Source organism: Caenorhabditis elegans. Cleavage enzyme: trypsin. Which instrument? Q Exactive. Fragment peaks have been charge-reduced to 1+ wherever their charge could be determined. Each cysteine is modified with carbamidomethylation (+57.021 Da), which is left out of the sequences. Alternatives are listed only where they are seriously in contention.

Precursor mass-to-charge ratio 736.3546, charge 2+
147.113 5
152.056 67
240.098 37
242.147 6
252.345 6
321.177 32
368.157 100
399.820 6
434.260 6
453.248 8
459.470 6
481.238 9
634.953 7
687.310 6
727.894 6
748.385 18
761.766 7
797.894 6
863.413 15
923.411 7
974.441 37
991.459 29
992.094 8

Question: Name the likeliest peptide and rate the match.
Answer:
1. [Gln->pyro-Glu]-QQQIQDGGAEISSK, probability 99%

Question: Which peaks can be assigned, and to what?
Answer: 368.157 b3, 240.098 b2, 974.441 y10-NH3, 321.177 y3, 991.459 y10, 748.385 y8, 863.413 y9, 481.238 b4, 453.248 a4, 434.260 y4, 147.113 y1